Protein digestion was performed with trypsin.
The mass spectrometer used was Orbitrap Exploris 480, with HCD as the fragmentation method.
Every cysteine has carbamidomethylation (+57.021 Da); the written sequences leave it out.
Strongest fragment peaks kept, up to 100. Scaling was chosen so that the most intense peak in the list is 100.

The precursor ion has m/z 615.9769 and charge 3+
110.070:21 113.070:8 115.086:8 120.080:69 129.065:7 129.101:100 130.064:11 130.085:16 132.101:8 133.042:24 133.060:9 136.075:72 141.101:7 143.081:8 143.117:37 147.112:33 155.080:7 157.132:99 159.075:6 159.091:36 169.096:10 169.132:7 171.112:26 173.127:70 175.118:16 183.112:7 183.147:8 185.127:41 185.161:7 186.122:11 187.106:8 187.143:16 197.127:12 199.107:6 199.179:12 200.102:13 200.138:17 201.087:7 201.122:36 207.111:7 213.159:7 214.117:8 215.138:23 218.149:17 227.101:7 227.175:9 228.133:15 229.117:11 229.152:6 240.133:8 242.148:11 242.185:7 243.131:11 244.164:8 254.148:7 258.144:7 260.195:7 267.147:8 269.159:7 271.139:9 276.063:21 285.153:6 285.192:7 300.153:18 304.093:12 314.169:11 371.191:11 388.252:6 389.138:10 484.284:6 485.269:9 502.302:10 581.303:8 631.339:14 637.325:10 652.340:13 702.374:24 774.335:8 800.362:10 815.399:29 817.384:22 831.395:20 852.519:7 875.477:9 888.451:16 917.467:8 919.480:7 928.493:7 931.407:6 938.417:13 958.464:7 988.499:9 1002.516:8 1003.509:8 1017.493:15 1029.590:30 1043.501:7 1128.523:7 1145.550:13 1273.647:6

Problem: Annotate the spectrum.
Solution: 129.10 y1-H2O+ | 130.09 y1-NH3+ | 133.04 immonium C(cam) | 147.11 y1+ | 157.13 a2+ | 159.09 immonium W | 185.13 b2+ | 200.14 y2-H2O+ | 201.12 y2-NH3+ | 218.15 y2+ | 242.15 internal-GLA | 285.15 internal-NGL | 388.25 y4+ | 485.27 y5-NH3+ | 631.34 y6+ | 637.33 y11++ | 702.37 y7+ | 831.40 y14++ | 888.45 y8+ | 958.46 b8+ | 1017.49 y9+ | 1128.52 y10-NH3+ | 1145.55 y10+ | 1273.65 y11+

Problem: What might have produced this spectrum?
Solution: ALCDIKQEWAENGLAK, very high